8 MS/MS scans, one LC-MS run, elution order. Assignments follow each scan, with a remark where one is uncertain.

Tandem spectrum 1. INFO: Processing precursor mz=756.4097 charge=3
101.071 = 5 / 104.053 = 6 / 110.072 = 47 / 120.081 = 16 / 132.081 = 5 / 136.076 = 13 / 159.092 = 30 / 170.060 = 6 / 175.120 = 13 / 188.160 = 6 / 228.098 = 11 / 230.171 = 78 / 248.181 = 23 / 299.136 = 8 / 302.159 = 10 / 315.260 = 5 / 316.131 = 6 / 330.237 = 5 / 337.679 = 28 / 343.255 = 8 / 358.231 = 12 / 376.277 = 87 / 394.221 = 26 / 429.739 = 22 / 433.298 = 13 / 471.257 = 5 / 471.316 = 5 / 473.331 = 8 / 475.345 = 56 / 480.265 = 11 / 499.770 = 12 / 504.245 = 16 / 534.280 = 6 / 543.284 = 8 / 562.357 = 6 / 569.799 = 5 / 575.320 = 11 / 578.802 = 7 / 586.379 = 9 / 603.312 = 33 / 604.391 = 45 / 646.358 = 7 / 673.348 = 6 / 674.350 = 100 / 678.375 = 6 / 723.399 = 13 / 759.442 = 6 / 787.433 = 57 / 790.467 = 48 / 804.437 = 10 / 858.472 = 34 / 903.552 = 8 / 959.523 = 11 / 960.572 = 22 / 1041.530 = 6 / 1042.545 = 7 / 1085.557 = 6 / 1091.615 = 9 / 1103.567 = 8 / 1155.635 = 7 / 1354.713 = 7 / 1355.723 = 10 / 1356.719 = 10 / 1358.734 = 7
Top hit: [TMT6plex]-GGC[Carbamidomethyl]VALATGSAMGLWEVK[TMT6plex] isolated at M+2 (prob. 99%)
Interpreted peaks:
104.05: imm M
159.09: imm W
230.17: cleaved tag
316.13: int WE
376.28: y1
475.35: y2
504.25: b3
575.32: a4
586.38: y3-H2O
603.31: b4
604.39: y3
646.36: a5
674.35: b5
759.44: a6
787.43: b6
790.47: y4
858.47: b7
903.55: y5
959.52: b8
960.57: y6
1085.56: b10-H2O
1091.62: y7
1103.57: b10

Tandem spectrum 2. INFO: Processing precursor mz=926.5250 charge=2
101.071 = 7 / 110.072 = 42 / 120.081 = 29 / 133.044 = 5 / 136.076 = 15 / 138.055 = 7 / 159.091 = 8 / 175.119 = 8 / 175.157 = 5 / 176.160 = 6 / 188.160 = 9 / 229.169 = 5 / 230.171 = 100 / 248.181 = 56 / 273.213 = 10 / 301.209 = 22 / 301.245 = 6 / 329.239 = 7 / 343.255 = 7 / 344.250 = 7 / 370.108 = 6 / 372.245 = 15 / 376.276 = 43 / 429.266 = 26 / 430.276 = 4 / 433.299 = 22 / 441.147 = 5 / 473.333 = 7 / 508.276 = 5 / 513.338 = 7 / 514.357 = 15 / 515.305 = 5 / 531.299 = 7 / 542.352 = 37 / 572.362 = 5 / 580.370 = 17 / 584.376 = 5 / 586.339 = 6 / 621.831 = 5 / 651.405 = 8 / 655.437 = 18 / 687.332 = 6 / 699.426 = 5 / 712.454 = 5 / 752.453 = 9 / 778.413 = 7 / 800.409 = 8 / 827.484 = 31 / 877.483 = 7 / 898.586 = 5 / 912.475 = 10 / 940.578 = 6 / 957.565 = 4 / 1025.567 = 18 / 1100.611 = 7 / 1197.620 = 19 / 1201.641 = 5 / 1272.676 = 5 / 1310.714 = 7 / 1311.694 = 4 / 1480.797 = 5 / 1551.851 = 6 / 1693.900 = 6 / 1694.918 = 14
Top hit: [TMT6plex]-AAGLIGDLC[Carbamidomethyl]TAFGK[TMT6plex] (prob. 99%)
Interpreted peaks:
120.08: imm F
133.04: imm C(cam)
230.17: cleaved tag
273.21: a1
301.21: b1
344.25: a2
372.25: b2
376.28: y1
429.27: b3
433.30: y2
514.36: a4
542.35: b4
580.37: y3
651.41: y4
655.44: b5
712.45: b6
752.45: y5
827.48: b7
912.48: y6
940.58: b8
1025.57: y7
1100.61: b9
1197.62: y9
1201.64: b10
1272.68: b11
1310.71: y10
1480.80: y12
1551.85: y13

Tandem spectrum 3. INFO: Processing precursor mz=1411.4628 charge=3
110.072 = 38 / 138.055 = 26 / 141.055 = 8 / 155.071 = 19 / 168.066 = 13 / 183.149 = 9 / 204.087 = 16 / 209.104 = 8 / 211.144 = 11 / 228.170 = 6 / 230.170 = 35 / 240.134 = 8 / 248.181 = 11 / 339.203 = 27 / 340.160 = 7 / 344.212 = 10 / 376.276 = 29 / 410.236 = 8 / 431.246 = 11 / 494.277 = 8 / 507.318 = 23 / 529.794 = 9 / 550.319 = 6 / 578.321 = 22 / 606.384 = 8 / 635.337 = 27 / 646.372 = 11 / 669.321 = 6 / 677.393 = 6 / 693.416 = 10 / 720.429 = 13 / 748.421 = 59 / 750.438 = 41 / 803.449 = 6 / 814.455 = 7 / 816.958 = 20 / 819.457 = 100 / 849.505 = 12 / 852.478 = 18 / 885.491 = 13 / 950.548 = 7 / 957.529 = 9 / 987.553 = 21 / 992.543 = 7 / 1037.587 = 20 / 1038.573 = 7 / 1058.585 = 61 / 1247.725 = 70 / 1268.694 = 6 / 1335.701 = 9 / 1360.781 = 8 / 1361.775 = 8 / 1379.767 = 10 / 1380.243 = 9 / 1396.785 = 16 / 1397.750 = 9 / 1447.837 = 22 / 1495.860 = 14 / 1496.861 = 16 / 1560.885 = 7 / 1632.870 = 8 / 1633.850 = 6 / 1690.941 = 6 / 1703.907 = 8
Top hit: [TMT6plex]-NSFGLAPAAPLQVHAPLSPNQTVEISLPLSTVGSVMK[TMT6plex] isolated at M+3 (prob. 90%) / [TMT6plex]-NSFGLAPAAPLQVHAPLSPN[Deamidated]QTVEISLPLSTVGSVMK[TMT6plex] isolated at M+2 (prob. 5%)
Interpreted peaks for the first candidate:
110.07: imm H
183.15: int PL-CO
209.10: int HA
211.14: int PL
230.17: cleaved tag
240.13: int APA
339.20: int PLQ
340.16: int PNQ
344.21: b1
376.28: y1
431.25: b2
507.32: y2
550.32: a3
578.32: b3
606.38: y3
635.34: b4
646.37: int PLQVHA
669.32: int PNQTVE
693.42: y4
720.43: a5
748.42: b5
750.44: y5
816.96: b14++
819.46: b6
849.51: y6
852.48: b15++
950.55: y7
987.55: b8
992.54: b18-NH3++
1037.59: y8
1058.59: b9
1247.73: y10
1379.77: b12-NH3
1396.79: b12
1447.84: y12
1495.86: b13
1496.86: b13 iso1
1690.94: b31++

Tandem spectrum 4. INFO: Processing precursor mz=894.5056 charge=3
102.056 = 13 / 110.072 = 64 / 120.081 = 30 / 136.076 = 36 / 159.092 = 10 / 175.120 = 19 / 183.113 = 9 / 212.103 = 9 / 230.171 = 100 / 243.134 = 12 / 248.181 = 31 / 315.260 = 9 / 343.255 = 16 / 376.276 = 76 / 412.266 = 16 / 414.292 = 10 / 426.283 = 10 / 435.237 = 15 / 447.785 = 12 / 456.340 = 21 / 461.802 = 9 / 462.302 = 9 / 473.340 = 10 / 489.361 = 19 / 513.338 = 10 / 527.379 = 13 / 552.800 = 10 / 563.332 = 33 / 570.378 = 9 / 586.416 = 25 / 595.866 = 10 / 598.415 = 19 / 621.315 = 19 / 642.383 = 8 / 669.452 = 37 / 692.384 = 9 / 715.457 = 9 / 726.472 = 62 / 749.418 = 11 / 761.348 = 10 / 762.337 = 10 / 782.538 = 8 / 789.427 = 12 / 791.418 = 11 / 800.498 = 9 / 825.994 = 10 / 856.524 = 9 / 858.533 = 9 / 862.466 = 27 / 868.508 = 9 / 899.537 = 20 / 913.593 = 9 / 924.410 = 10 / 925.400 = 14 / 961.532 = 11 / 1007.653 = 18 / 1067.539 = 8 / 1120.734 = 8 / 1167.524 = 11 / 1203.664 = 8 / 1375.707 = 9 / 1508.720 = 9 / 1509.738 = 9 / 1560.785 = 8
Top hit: [TMT6plex]-ALLAAGPALIANGDELVAAVWPYR isolated at M+1 (prob. 80%) / [TMT6plex]-ALLAAGPALIAN[Deamidated]GDELVAAVWPYR (prob. 15%)
Interpreted peaks for the first candidate:
102.06: imm E
136.08: imm Y
159.09: imm W
175.12: y1
230.17: cleaved tag
414.29: b2
435.24: y3
527.38: b3
598.42: b4
621.32: y4
669.45: b5
726.47: b6
791.42: y6
862.47: y7
961.53: y8
1007.65: b9
1120.73: b10
1203.66: y10
1375.71: y12
1560.79: y14

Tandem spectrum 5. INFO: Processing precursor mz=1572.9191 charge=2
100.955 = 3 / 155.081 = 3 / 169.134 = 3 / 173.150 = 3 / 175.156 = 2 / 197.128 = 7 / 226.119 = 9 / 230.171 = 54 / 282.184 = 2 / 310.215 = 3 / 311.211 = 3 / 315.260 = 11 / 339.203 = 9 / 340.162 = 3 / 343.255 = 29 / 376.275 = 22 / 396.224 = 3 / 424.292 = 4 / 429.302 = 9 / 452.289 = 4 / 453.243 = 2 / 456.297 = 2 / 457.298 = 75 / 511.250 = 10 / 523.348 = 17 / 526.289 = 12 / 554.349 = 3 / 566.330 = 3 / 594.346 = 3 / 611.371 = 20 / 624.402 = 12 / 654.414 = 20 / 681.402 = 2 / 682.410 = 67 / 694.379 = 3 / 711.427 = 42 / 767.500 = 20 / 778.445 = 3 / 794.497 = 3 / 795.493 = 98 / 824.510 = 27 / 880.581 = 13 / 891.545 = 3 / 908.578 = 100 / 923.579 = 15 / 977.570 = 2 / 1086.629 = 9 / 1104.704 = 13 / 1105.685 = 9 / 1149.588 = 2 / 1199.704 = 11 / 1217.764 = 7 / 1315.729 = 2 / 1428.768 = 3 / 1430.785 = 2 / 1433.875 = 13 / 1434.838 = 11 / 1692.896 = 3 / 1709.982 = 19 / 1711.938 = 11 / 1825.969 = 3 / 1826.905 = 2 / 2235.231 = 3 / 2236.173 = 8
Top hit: [TMT6plex]-LNPGALLPVLTDPALNDLYVISTFK[TMT6plex] isolated at M+2 (prob. 99%)
Interpreted peaks:
155.08: int PG
169.13: int PV-CO
197.13: int PV
226.12: int PGA
230.17: cleaved tag
282.18: int PAL
310.22: int LPV
315.26: a1
339.20: int PGAL
340.16: int NPGA
343.26: b1
376.28: y1
396.22: int PALN
429.30: a2
452.29: int PGALL
457.30: b2
511.25: int PALND
523.35: y2
526.29: int PVLTD
554.35: b3
594.35: b4-NH3
611.37: b4
624.40: y3
654.41: a5
682.41: b5
711.43: y4
767.50: a6
795.49: b6
824.51: y5
880.58: a7
891.55: b7-NH3
908.58: b7
923.58: y6
1086.63: y7
1104.70: b9
1199.70: y8
1217.76: b10
1428.77: y10
1433.88: b12
1709.98: y13
2235.23: y18

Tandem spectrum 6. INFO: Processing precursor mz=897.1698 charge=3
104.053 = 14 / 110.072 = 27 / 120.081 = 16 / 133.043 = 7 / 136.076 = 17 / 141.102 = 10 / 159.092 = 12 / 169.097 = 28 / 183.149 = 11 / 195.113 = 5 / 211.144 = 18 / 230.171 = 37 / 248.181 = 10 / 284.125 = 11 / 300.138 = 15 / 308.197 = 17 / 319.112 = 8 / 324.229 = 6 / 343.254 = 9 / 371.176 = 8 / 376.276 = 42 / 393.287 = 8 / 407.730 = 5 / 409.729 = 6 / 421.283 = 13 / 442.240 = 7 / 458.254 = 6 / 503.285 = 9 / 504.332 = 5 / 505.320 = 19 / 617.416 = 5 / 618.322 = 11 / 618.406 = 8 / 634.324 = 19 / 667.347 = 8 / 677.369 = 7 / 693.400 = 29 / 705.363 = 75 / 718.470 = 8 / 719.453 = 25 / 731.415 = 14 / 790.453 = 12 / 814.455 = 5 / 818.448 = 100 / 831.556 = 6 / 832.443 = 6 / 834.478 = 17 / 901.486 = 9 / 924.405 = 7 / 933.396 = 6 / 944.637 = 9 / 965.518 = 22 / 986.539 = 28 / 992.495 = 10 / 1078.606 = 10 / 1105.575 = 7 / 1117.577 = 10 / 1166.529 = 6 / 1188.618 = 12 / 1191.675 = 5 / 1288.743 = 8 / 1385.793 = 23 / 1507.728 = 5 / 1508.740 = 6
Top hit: [TMT6plex]-IC[Carbamidomethyl]MAIPAMAIPPLIMDTLEK[TMT6plex] isolated at M+3 (prob. 99%)
Interpreted peaks:
104.05: imm M
133.04: imm C(cam)
141.10: int PA-CO
169.10: int PA
183.15: int IP-CO
195.11: int PP
211.14: int IP
230.17: cleaved tag
300.14: int PAM
308.20: int IPP
324.23: int PLI
343.25: b1
371.18: int PAMA
376.28: y1
421.28: int IPPL
503.29: b2
505.32: y2
618.41: y3
634.32: b3
667.35: int PPLIMD
677.37: a4
693.40: y10++
705.36: b4
719.45: y4
790.45: a5
818.45: b5
834.48: y5
965.52: y6
986.54: b7
1078.61: y7
1117.58: b8
1188.62: b9
1288.74: y9
1385.79: y10

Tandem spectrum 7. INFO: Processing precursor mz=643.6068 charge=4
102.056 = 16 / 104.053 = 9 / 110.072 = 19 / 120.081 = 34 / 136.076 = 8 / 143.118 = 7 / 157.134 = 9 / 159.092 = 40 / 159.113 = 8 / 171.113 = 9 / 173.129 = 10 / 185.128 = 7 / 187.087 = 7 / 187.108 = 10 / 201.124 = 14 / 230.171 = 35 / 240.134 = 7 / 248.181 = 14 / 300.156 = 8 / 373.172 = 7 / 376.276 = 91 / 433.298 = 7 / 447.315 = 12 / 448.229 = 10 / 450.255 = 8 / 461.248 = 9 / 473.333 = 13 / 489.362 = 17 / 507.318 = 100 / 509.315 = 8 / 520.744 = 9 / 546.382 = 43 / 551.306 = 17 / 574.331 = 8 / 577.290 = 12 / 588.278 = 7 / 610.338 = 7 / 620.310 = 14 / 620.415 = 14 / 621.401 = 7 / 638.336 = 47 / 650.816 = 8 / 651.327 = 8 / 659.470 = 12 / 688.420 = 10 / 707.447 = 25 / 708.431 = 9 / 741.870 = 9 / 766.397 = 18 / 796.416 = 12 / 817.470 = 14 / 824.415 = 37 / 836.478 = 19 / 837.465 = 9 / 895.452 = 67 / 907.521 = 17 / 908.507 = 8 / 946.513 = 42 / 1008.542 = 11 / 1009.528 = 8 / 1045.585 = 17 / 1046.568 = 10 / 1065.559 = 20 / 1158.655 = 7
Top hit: [TMT6plex]-GYTSWAIGLSVADLAESIMK[TMT6plex] isolated at M+1 (prob. 99%)
Interpreted peaks:
102.06: imm E
104.05: imm M
136.08: imm Y
143.12: int IG-CO
157.13: int AI-CO
159.09: imm W
159.11: int SV-CO
171.11: int IG
173.13: int LS-CO
185.13: int AI
187.11: int SV
201.12: int LS
230.17: cleaved tag
300.16: int ADL
373.17: int SVAD
376.28: y1
450.26: b2
507.32: y2
551.31: b3
610.34: a4
638.34: b4
796.42: a5
824.42: b5
836.48: y5
895.45: b6
907.52: y6
1008.54: b7
1065.56: b8

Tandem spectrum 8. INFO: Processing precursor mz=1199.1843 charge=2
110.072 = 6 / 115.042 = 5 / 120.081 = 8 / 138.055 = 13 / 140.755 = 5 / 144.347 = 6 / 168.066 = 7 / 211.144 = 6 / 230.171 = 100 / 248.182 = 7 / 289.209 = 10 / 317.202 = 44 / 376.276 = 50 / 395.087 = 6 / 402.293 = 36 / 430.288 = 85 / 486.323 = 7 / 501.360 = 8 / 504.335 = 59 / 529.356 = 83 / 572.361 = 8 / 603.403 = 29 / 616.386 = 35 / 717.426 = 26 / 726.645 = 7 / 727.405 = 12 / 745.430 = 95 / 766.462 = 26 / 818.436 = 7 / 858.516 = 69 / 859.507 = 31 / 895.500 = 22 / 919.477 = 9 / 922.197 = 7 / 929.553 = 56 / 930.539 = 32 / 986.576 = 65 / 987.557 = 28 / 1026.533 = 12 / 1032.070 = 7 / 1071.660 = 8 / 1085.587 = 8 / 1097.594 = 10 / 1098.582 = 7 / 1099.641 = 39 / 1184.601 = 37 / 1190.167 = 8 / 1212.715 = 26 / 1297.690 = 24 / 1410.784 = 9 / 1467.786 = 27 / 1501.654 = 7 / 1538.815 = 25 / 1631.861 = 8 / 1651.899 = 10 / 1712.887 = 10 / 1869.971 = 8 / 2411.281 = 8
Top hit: [TMT6plex]-SIVSELAGLLSAMEYVQK[TMT6plex] isolated at M+1 (prob. 99%)
Interpreted peaks:
230.17: cleaved tag
289.21: a1
317.20: b1
376.28: y1
402.29: a2
430.29: b2
486.32: y2-H2O
501.36: a3
504.34: y2
529.36: b3
603.40: y3
616.39: b4
727.41: b5-H2O
745.43: b5
766.46: y4
858.52: b6
895.50: y5
929.55: b7
986.58: b8
1026.53: y6
1032.07: y17-NH3++
1071.66: a9
1097.59: y7
1099.64: b9
1184.60: y8
1190.17: precursor-NH3++
1297.69: y9
1410.78: y10
1467.79: y11
1538.82: y12
1651.90: y13

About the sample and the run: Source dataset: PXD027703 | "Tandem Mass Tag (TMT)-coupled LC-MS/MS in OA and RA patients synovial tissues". The sample was prepared from Homo sapiens. Sample details: run type: fraction series; material: synovial tissue; mixed groups: rheumatoid arthritis pools and osteoarthritis pools; extract: high pH reversed-phase peptide fraction. The protease here was trypsin. The spectra come from Q Exactive, and fragmentation was by HCD.